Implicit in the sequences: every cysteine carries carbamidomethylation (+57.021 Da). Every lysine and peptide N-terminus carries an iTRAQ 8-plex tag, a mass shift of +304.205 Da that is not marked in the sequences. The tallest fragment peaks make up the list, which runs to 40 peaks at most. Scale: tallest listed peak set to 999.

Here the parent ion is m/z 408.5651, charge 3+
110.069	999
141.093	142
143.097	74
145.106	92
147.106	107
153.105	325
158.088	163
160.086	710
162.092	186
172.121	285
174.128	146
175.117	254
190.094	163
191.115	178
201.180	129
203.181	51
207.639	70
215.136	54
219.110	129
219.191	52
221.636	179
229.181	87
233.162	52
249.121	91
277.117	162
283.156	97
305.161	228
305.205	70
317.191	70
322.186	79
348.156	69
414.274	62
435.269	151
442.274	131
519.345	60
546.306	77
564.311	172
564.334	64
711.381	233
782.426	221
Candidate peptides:
#1 HAFEIFR - confident
Chemical formula: C51[13C]7H86N15[15N]O13
Theoretical neutral mass: 1222.6765 Da
Precursor error: -2.5 ppm
Bond coverage: 6 of 6
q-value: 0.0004
Residues whose order the peaks leave open: none
Peak identities: 110.069 (Imm-H), 175.117 (y1), 219.110 (internal AF), 221.636 (b1^2), 249.121 (internal FE-28), 277.117 (internal FE), 305.161 (y2-17), 322.186 (y2), 348.156 (internal AFE), 414.274 (a1), 435.269 (y3), 442.274 (b1), 546.306 (y4-18), 564.311 (y4), 711.381 (y5), 782.426 (y6)

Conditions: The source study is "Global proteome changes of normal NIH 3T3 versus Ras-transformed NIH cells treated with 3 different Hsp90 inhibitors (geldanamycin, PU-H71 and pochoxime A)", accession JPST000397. The sample was sourced from Mus musculus. Cell pellets after 24 h inhibitor or DMSO treatment; tryptic digestion, iTRAQ 8-plex labelling, peptide fractionation, LC-MS/MS on TripleTOF 5600, quantification with ProteinPilot. Experimental condition: material: cultured fibroblast cells; time: 24 h treatment; medium: DMEM with 10% fetal bovine serum; mixed in run: normal NIH-3T3 and Ras-transformed NIH-3T3 cells treated with vehicle (DMSO), geldanamycin, PU-H71 or pochoxime A. Digestion was done with trypsin. The mass spectrometer used for acquisition was TripleTOF 5600.